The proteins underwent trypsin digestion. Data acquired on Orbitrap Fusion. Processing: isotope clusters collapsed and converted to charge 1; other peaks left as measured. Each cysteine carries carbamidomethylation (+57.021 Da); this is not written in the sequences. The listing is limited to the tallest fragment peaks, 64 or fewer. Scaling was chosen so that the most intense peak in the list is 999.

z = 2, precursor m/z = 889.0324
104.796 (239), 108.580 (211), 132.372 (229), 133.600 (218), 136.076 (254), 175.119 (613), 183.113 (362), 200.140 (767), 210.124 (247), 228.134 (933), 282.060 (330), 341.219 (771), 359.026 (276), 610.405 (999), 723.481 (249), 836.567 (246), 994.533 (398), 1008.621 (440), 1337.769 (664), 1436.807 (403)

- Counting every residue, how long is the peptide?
  The peptide has 16 residues.

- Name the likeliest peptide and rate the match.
  QVIVTEVGDILPPLKR
Confidence in the match: 99%

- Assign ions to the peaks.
  175.119 [y1] | 610.405 [y5] | 723.481 [y6] | 836.567 [y7] | 1008.621 [y9] | 1337.769 [y12] | 228.134 [b2] | 341.219 [b3] | 210.124 [b2-H2O] | 200.140 [a2]

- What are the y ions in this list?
  y1, y5, y6, y7, y9 and y12.

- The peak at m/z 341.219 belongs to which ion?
  The m/z 341.219 peak is b3, meaning the first 3 residues (QVI), charge 1+.

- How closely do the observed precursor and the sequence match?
  Theoretical m/z 889.0327; mass error -0.4 ppm.

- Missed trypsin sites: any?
  1 missed: after K15.